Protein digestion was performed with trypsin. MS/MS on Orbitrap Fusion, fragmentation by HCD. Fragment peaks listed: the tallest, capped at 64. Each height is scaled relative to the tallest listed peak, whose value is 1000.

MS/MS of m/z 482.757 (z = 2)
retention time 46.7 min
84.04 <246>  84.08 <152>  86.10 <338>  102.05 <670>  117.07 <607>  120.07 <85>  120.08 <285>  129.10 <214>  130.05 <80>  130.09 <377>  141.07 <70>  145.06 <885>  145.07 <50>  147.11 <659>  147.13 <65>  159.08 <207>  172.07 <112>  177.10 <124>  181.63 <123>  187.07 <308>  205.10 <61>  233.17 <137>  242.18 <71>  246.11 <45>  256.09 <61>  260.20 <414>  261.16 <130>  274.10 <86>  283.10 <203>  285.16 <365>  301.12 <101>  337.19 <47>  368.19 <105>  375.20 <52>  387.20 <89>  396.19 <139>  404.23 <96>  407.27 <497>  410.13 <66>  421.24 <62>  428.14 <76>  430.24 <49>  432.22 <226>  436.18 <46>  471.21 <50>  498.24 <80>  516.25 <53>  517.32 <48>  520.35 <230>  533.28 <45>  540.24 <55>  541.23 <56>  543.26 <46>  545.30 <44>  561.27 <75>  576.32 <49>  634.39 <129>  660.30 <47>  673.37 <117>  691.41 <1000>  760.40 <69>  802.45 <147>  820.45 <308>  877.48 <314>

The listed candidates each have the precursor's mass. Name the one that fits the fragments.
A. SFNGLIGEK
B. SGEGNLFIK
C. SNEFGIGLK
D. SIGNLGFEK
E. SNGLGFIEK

The answer is SGEGNLFIK, option B.

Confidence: 0.99
Peak labels: [(84.04, "imm. E-H2O"), (84.08, "imm. K-NH3"), (86.10, "imm. L/I"), (102.05, "imm. E"), (117.07, "a2"), (120.08, "imm. F"), (129.10, "y1-H2O"), (130.09, "y1-NH3"), (145.06, "b2"), (147.11, "y1"), (159.08, "int(GE-CO)"), (172.07, "int(GN)"), (187.07, "int(GE)"), (233.17, "int(LF-CO)"), (242.18, "y2-H2O"), (246.11, "a3"), (256.09, "b3-H2O"), (260.20, "y2"), (261.16, "int(LF)"), (274.10, "b3"), (283.10, "int(EGN-H2O)"), (285.16, "int(GNL)"), (301.12, "int(EGN)"), (375.20, "int(NLF)"), (407.27, "y3"), (428.14, "b5-NH3"), (430.24, "y8-H2O 2+"), (432.22, "int(GNLF)"), (520.35, "y4"), (540.24, "b6-H2O"), (541.23, "b6-NH3"), (634.39, "y5"), (691.41, "y6"), (802.45, "y7-H2O"), (820.45, "y7"), (877.48, "y8")]